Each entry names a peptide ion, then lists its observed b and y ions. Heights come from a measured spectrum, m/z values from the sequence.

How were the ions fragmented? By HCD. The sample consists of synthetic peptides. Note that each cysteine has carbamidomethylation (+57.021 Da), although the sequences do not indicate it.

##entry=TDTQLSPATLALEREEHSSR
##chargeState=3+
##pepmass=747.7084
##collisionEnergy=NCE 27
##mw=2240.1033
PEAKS
	217.082 -- 13 [b(2)]
	318.130 -- 4 [b(3)]
	446.188 -- 7 [b(4)]
	559.272 -- 11 [b(5)]
	646.304 -- 6 [b(6)]
	798.410 -- 67 [y(14)++]
	841.926 -- 100 [y(15)++]
	898.469 -- 65 [y(16)++]
	962.498 -- 14 [y(17)++]
	1013.022 -- 13 [y(18)++]

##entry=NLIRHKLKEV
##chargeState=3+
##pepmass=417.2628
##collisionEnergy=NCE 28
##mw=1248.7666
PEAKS
	118.086 -- 10 [y(1)]
	228.134 -- 10 [b(2)]
	247.129 -- 3 [y(2)]
	308.705 -- 3 [y(5)++]
	317.693 -- 2 [b(5)++]
	341.218 -- 2 [b(3)]
	375.224 -- 10 [y(3)]
	377.235 -- 5 [y(6)++]
	381.740 -- 8 [b(6)++]
	438.282 -- 9 [b(7)++]
	455.285 -- 10 [y(7)++]
	488.308 -- 11 [y(4)]
	497.319 -- 6 [b(4)]
	502.330 -- 14 [b(8)++]
	511.827 -- 100 [y(8)++]
	566.851 -- 12 [b(9)++]
	568.369 -- 32 [y(9)++]
	616.403 -- 7 [y(5)]
	634.378 -- 7 [b(5)]
	753.462 -- 4 [y(6)]
	762.473 -- 5 [b(6)]
	875.557 -- 8 [b(7)]

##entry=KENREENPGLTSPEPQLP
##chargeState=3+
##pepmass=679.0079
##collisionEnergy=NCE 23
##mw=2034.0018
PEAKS
	116.071 -- 41 [y(1)]
	229.155 -- 13 [y(2)]
	454.266 -- 9 [y(4)]
	584.291 -- 4 [b(10)++]
	634.815 -- 5 [b(11)++]
	767.393 -- 3 [y(7)]
	791.379 -- 100 [b(14)++]
	839.905 -- 4 [b(15)++]
	900.417 -- 3 [b(7)]
	903.935 -- 89 [b(16)++]
	960.477 -- 55 [b(17)++]